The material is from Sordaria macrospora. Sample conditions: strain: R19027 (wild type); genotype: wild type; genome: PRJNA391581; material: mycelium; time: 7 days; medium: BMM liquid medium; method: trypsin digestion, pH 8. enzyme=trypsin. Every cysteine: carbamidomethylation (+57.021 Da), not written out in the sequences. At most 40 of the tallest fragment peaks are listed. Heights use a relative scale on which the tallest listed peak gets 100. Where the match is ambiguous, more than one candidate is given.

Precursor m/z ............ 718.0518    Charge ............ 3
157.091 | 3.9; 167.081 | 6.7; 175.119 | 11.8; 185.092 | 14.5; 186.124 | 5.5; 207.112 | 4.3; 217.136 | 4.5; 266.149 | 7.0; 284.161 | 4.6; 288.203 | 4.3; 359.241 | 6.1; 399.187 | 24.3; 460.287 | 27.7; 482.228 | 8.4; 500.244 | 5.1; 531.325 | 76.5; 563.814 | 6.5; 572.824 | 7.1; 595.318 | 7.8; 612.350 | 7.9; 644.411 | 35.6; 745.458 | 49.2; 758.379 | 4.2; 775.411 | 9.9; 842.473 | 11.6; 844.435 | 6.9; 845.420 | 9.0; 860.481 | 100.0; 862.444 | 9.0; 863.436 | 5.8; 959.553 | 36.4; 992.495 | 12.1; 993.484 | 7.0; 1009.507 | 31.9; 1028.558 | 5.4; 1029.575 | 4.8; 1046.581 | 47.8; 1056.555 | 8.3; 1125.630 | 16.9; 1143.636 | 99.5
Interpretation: GKQANLYSFPSVDTLATALR
Confidence: 0.99
Competing matches: none in contention
Modifications: none | Formula: C96H154N26O30 | Monoisotopic mass: 2151.1324 Da | Precursor mass error: +0.5 ppm | Intensity explained: 91% | Bond coverage: 15 of 19 | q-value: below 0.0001 | Residues the ladder does not order: G1-K2, Q3-L6
Peak labels: PS-H2O internal = 167.081; y1 = 175.119; PS internal = 185.092; b2 = 186.124; PSV-H2O internal = 266.149; PSV internal = 284.161; y2 = 288.203; y3 = 359.241; PSVD internal = 399.187; y4 = 460.287; y5 = 531.325; y11-NH3^2 = 563.814; b6-NH3 = 595.318; b6 = 612.350; y6 = 644.411; y7 = 745.458; b7-NH3 = 758.379; b7 = 775.411; y8-H2O = 842.473; b8-H2O = 844.435; b8-NH3 = 845.420; y8 = 860.481; b8 = 862.444; y9 = 959.553; b9-NH3 = 992.495; b9 = 1009.507; y10 = 1046.581; y11-H2O = 1125.630; y11 = 1143.636